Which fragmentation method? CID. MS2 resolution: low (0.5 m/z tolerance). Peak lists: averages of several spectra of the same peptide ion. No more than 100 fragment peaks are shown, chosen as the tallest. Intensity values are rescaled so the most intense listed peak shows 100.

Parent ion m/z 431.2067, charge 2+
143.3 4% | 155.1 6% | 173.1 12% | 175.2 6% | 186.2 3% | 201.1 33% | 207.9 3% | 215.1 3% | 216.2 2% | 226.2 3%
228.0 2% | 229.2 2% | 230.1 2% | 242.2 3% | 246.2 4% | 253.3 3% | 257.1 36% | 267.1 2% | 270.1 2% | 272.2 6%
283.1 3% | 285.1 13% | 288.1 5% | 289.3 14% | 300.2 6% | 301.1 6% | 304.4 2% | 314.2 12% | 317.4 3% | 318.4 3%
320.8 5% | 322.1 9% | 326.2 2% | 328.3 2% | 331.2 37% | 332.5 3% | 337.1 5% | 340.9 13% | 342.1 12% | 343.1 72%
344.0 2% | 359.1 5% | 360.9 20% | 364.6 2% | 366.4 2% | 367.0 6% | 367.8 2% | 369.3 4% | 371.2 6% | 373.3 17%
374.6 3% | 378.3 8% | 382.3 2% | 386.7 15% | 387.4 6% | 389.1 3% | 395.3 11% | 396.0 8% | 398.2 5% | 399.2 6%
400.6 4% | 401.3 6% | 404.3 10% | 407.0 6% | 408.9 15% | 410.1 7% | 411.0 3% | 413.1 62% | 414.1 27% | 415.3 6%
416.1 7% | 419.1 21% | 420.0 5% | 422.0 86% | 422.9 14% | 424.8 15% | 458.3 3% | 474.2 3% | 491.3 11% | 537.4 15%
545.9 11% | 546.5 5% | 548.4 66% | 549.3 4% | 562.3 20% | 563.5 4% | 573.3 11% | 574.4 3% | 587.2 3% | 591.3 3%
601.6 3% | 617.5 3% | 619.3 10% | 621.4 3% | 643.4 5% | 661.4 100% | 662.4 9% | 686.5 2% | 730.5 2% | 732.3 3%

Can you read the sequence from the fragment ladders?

The precursor ion at m/z 431.2067 carries charge 2+, so its neutral mass is 860.399 Da.

y ladder (C-terminus first), start = water + proton (19.018):
y1 175.2: +156.2 = R
y2 289.3: +114.1 = N
y3 404.3: +115.0 = D
y4 491.3: +87.0 = S
y5 548.4: +57.1 = G
y6 661.4: +113.0 = L/I
Last y -> MH+ (whole peptide): 200.0 = a gap that could be A + E, or C + P, or L/I + S, or T + V

In the b series, reading runs from the N-terminus and begins at a proton (1.007):
b2 201.1: +200.1 = a gap that could be A + E, or C + P, or L/I + S, or T + V
b3 314.2: +113.1 = L/I
b4 371.2: +57.0 = G
b5 458.3: +87.1 = S
b6 573.3: +115.0 = D
End of the b ladder to MH+ - H2O: 270.1 = a gap that could be N + R

Sequence with mass gaps: [gap 200.1]LGSDNR. I and L are not distinguished.

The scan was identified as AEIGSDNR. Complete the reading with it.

Gap 200.1 -> AE (200.080)
Whole peptide: calculated 860.399 Da, measured 860.399.

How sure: secure
Peak identities:
m/z 173.1: a2+
m/z 175.2: y1+
m/z 201.1: b2+
m/z 272.2: y2-NH3+
m/z 289.3: y2+
m/z 314.2: b3+
m/z 331.2: y6++
m/z 371.2: b4+
m/z 404.3: y3+
m/z 422.0: precursor-H2O++
m/z 458.3: b5+
m/z 491.3: y4+
m/z 548.4: y5+
m/z 549.3: y5+ iso1
m/z 573.3: b6+
m/z 574.4: b6+ iso1
m/z 643.4: y6-H2O+
m/z 661.4: y6+
m/z 662.4: y6+ iso1